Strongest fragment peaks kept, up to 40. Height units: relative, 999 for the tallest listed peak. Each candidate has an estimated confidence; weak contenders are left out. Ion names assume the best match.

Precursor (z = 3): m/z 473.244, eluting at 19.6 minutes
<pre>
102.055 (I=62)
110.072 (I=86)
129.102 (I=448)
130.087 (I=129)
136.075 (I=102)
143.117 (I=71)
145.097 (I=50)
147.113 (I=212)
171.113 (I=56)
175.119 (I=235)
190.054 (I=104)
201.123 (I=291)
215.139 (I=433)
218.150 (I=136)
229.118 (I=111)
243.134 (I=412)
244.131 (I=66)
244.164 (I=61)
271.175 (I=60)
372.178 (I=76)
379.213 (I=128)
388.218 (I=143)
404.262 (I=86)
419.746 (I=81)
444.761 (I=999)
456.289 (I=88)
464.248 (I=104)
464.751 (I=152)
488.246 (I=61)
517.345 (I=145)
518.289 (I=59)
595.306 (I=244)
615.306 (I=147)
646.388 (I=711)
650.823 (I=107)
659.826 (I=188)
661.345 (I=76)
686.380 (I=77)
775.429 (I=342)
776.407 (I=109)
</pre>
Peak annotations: 147.113: y1, 218.150: y2, 661.345: y6, 595.306: y11^2+, 659.826: y12^2+, 229.118: b2, 129.102: y1-H2O, 130.087: y1-NH3, 650.823: y12-H2O^2+, 201.123: a2, 102.055: E immonium
Best match: VEGLDKDGEKEAK - fairly high
Modified residues: none; Cleavages seen: 5 of 12; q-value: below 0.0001; Protein's organism: Mus musculus; Precursor neutral mass: 1416.710 Da

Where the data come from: Sample: Mus musculus. Conditions of this sample: strain: C57BL/6; material: jejunum enterocytes. Proteins were cut into peptides with trypsin. Fragmentation mode: HCD.